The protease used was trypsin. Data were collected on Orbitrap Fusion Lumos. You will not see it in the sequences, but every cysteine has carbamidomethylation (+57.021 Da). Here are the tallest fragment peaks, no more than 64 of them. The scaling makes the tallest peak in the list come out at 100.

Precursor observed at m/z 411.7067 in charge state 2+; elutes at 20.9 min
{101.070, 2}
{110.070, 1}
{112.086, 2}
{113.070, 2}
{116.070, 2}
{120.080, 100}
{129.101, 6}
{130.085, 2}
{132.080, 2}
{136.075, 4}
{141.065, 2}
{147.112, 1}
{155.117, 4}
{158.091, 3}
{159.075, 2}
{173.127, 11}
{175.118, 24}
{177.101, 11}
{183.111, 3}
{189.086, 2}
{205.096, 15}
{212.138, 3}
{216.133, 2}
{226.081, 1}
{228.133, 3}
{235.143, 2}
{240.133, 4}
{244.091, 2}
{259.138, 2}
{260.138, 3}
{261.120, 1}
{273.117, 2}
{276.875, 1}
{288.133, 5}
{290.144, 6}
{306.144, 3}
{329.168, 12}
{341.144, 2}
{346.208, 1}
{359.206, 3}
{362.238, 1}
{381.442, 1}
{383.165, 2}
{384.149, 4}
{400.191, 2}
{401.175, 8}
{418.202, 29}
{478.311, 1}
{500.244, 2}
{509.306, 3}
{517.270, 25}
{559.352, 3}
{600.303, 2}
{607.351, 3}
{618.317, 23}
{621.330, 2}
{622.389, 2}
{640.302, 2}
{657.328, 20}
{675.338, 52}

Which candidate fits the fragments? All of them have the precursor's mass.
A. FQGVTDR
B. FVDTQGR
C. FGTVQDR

Result: C, FGTVQDR. b and y ions matched to peaks: 3 for A, 2 for B and 9 for C.

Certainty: 99%
Peak identities: 120.080 = immonium F; 675.338 = y6; 418.202 = y3; 517.270 = y4; 175.118 = y1; 618.317 = y5; 657.328 = y6-H2O; 205.096 = b2; 329.168 = y6-H2O 2+; 177.101 = a2; 401.175 = y3-NH3; 290.144 = y2; 288.133 = b3-H2O; 158.091 = y1-NH3; 228.133 = int VQ; 306.144 = b3; 159.075 = int GT; 273.117 = y2-NH3; 500.244 = y4-NH3; 400.191 = y3-H2O; 112.086 = immonium R-NH3; 101.070 = immonium Q; 244.091 = int QD; 259.138 = y4 2+; 600.303 = y5-H2O; 141.065 = int GT-H2O